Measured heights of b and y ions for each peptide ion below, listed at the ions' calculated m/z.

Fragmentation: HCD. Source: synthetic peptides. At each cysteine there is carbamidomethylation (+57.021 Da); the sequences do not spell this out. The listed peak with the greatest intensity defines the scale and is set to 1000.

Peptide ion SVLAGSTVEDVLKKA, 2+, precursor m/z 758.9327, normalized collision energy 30
187.108;1000 (b2+)
300.192;911 (b3+)
665.882;839 (y13++)
1146.636;786 (y11+)
1217.674;607 (y12+)
609.340;411 (y12++)
218.150;286 (y2+)
1330.758;232 (y13+)
1002.583;214 (y9+)
371.229;196 (b4+)
573.822;196 (y11++)
802.467;196 (y7+)
1089.615;196 (y10+)
346.245;179 (y3+)
901.535;179 (y8+)
459.329;125 (y4+)
673.424;125 (y6+)
558.397;107 (y5+)
428.250;89 (b5+)
714.409;71 (b14++)
715.417;54 (y14++)
959.468;54 (b10+)
501.795;36 (y9++)
616.330;36 (b7+)

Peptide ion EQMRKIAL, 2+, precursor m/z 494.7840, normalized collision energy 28
429.237;1000 (b7++)
203.139;760 (y2+)
786.429;720 (b6+)
393.718;680 (b6++)
731.460;510 (y6+)
132.102;480 (y1+)
673.345;460 (b5+)
430.263;280 (y7++)
258.108;170 (b2+)
857.466;150 (b7+)
545.250;70 (b4+)

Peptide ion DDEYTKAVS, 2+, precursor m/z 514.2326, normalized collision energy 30
231.061;1000 (b2+)
823.347;670 (b7+)
360.104;610 (b3+)
505.298;560 (y5+)
106.050;550 (y1+)
668.361;510 (y6+)
797.404;250 (y7+)
404.250;230 (y4+)
922.415;210 (b8+)
205.118;170 (y2+)
752.310;140 (b6+)
624.215;130 (b5+)
399.206;100 (y7++)
523.167;80 (b4+)
376.659;50 (b6++)
412.177;40 (b7++)
276.155;20 (y3+)
334.684;20 (y6++)

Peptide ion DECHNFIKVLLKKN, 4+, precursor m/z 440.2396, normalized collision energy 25
505.294;1000 (y12+++)
245.077;160 (b2+)
451.950;160 (y11+++)
542.633;130 (b13+++)
421.795;120 (y7++)
548.308;90 (y13+++)
478.337;70 (y8++)
502.335;70 (y4+)
389.251;50 (y3+)
615.419;50 (y5+)
133.061;40 (y1+)
357.747;40 (y6++)
551.871;40 (y9++)
608.892;40 (y10++)
261.156;30 (y2+)
406.264;30 (y10+++)
714.487;30 (y6+)
308.213;20 (y5++)
368.250;20 (y9+++)
572.266;20 (b9++)
628.808;20 (b10++)
656.209;20 (b5+)
803.278;20 (b6+)
402.142;10 (b6++)

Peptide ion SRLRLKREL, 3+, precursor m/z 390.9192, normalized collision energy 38
407.767;1000 (y6++)
464.309;792 (y7++)
545.341;792 (y4+)
244.140;750 (b2+)
257.166;667 (b4++)
377.756;542 (b6++)
658.425;500 (y5+)
455.806;375 (b7++)
132.102;333 (y1+)
357.224;250 (b3+)
417.246;208 (y3+)
626.410;208 (b5+)
754.505;167 (b6+)
273.174;125 (y4++)
329.716;125 (y5++)

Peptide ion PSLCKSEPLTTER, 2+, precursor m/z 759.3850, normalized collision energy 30
932.468;1000 (y8+)
716.394;833 (y6+)
1060.563;500 (y9+)
1220.594;444 (y10+)
710.859;389 (y12++)
610.801;333 (y10++)
667.343;278 (y11++)
458.207;222 (b4+)
845.436;222 (y7+)
175.119;167 (y1+)
185.092;167 (b2+)
298.176;167 (b3+)
586.302;167 (b5+)
802.376;167 (b7+)
506.257;111 (y4+)
530.785;56 (y9++)
1333.678;56 (y11+)

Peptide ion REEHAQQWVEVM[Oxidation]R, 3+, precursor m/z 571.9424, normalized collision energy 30
440.207;1000 (b7++)
376.178;883 (b6++)
649.334;567 (y5+)
550.265;533 (y4+)
552.253;500 (b4+)
623.290;500 (b5+)
276.630;450 (b4++)
835.413;450 (y6+)
533.247;383 (b8++)
751.348;367 (b6+)
879.407;267 (b7+)
963.472;233 (y7+)
312.148;183 (b5++)
415.194;167 (b3+)
582.781;167 (b9++)
421.223;150 (y3+)
175.119;100 (y1+)
647.302;83 (b10++)
286.151;50 (b2+)
322.154;50 (y2+)
418.210;50 (y6++)
482.239;33 (y7++)
1065.486;33 (b8+)
1091.530;33 (y8+)
325.171;17 (y5++)
1164.554;17 (b9+)